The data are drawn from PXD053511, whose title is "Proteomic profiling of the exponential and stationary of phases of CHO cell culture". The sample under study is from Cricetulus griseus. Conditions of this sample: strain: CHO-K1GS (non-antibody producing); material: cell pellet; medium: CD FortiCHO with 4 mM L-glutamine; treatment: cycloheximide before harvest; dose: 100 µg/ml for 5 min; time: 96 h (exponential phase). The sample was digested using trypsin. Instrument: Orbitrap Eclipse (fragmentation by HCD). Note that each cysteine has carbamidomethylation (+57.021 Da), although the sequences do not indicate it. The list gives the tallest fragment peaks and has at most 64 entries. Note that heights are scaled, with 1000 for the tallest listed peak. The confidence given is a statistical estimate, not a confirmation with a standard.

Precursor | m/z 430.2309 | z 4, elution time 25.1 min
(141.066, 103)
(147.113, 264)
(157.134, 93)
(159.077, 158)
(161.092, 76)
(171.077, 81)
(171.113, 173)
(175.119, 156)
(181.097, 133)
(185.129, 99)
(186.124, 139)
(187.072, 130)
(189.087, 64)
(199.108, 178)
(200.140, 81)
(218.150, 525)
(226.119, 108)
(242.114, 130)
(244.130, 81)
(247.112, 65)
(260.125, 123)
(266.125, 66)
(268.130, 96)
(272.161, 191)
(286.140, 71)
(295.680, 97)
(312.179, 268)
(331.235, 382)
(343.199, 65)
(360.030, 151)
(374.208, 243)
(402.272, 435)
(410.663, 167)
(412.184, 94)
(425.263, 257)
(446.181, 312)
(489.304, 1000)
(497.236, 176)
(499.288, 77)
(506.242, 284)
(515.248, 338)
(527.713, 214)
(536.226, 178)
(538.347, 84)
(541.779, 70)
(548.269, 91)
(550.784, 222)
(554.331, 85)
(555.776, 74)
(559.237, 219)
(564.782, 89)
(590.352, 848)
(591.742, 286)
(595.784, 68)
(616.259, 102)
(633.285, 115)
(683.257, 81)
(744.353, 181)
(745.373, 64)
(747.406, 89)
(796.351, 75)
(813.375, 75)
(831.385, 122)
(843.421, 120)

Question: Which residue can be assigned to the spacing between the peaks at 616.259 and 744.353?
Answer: The step is 128.094; lysine (K) has residue mass 128.095 and matches it.

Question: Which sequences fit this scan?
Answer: ADKDEGKPTSVTSALAK
Match confidence: secure

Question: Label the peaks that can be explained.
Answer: 147.11 (y1), 157.13 (AL-CO internal), 159.08 (a2), 161.09 (TS-CO internal), 171.08 (TS-H2O internal), 171.11 (PT-CO internal), 181.10 (PT-H2O internal), 185.13 (AL internal), 186.12 (GK internal), 187.07 (b2), 189.09 (TS internal), 199.11 (PT internal), 200.14 (y2-H2O), 218.15 (y2), 242.11 (TSA-H2O internal), 244.13 (DK internal), 260.13 (TSA internal), 268.13 (PTS-H2O internal), 272.16 (SAL internal), 286.14 (PTS internal), 295.68 (y6++), 331.24 (y3), 343.20 (SALA internal), 402.27 (y4), 412.18 (b4-H2O), 489.30 (y5), 506.24 (b10-H2O++), 515.25 (b10++), 555.78 (b11-H2O++), 559.24 (b5), 564.78 (b11++), 590.35 (y6), 616.26 (b6), 744.35 (b7)

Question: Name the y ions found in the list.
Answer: y1, y2, y3, y4, y5 and y6.

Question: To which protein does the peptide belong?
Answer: MICOS complex subunit MIC60 (Immt, A0A9J7JYY5), residues 168 to 184.

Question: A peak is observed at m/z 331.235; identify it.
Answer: That peak, m/z 331.235, is y3: the last 3 residues (LAK), charge 1+.

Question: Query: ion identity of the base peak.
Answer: The peak at m/z 489.304 is y5: the last 5 residues (SALAK), charge 1+.